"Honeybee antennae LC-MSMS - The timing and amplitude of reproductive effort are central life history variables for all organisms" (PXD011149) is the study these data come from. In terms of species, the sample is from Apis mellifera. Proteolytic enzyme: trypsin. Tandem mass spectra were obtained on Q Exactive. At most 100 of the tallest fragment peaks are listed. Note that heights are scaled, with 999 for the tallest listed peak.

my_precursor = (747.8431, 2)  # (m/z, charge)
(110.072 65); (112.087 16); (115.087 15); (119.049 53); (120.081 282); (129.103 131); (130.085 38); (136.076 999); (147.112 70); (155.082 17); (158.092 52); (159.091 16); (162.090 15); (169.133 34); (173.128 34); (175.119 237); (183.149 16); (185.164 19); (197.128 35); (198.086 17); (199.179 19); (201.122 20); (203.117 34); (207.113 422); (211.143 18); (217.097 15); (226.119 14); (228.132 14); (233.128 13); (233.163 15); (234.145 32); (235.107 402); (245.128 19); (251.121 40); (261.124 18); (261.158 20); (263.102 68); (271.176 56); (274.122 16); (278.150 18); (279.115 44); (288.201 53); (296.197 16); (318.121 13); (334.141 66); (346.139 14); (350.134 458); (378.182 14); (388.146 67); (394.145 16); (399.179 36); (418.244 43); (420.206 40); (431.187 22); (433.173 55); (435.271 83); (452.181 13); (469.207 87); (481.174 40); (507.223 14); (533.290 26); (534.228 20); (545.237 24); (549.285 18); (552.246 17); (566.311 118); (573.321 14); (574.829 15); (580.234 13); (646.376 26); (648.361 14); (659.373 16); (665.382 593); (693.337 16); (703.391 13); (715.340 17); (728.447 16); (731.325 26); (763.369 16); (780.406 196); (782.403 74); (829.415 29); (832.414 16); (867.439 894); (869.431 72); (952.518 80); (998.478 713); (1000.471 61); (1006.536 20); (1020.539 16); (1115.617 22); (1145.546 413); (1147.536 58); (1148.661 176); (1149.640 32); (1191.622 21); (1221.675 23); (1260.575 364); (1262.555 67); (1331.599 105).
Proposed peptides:
* YADFMSDVMFLR	0.99
Chemical formula: C68H99N15O19S2 | Calculated monoisotopic mass: 1493.6683 Da | Share of listed intensity explained: 76% | Cleavages seen: 11 of 11 | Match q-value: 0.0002 | Precursor neutral mass: 1493.672 Da | Stretches of unproven order: none
Peaks accounted for:
136.076 → immonium Y
867.439 → y7+
998.478 → y8+
665.382 → y5+
350.134 → b3+
207.113 → a2+
1145.546 → y9+
235.107 → b2+
1260.575 → y10+
120.081 → immonium F
175.119 → y1+
780.406 → y6+
566.311 → y4+
1331.599 → y11+
435.271 → y3+
263.102 → internal-DF
334.141 → internal-ADF
271.176 → y2-NH3+
433.173 → internal-MSDV
288.201 → y2+
158.092 → y1-NH3+
279.115 → internal-FM
418.244 → y3-NH3+
251.121 → internal-FM-CO
481.174 → internal-DFMS
261.158 → internal-FL
549.285 → y4-NH3+
112.087 → immonium R-NH3
394.145 → internal-DFM
233.163 → internal-FL-CO
217.097 → b2-H2O+
378.182 → internal-VMF